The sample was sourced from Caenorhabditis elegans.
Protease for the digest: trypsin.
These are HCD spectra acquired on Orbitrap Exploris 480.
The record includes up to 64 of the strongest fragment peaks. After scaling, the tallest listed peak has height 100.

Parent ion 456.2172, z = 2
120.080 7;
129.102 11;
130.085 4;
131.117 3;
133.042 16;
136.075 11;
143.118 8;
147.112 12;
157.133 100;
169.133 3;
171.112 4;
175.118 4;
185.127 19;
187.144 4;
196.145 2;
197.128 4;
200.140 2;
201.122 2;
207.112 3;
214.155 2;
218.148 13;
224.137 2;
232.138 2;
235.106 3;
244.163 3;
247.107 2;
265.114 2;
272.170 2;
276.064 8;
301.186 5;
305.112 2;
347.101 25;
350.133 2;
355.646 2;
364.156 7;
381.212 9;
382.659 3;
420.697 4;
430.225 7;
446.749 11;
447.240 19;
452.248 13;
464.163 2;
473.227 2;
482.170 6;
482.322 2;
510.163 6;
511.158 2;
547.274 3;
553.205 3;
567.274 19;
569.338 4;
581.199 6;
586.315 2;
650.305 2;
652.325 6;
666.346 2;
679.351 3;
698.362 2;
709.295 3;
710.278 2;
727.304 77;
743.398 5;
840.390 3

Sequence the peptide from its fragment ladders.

Precursor record: m/z 456.2172 | charge 2+ | neutral mass 910.420 Da.

From the C-terminus, the y series, with water plus one proton (19.018) as its origin:
y1 147.112: +128.094 = K
y2 218.148: +71.036 = A
y3 381.212: +163.064 = Y
y4 452.248: +71.036 = A
y5 567.274: +115.026 = D
y6 727.304: +160.030 = C(+57.02)
y7 840.390: +113.086 = L/I
Last y ion to whole peptide (MH+): 71.04 = A

Assigned peptide ALC[Carbamidomethyl]DAYAK, theoretical mass 910.422 Da. Caveat: nothing in these steps tells L from I.

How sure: very strong
Labelled peaks: 129.102 = y1-18; 130.085 = y1-17; 133.042 = Imm-C(cam); 136.075 = Imm-Y; 147.112 = y1; 157.133 = a2; 185.127 = b2; 200.140 = y2-18; 201.122 = y2-17; 207.112 = int(AY-28); 218.148 = y2; 235.106 = int(AY); 276.064 = int(C[Carbamidomethyl]D); 347.101 = int(C[Carbamidomethyl]DA); 350.133 = int(DAY); 355.646 = y6-17(2+); 364.156 = y6(2+); 381.212 = y3; 420.697 = y7(2+); 452.248 = y4; 510.163 = int(C[Carbamidomethyl]DAY); 567.274 = y5; 709.295 = y6-18; 710.278 = y6-17; 727.304 = y6; 840.390 = y7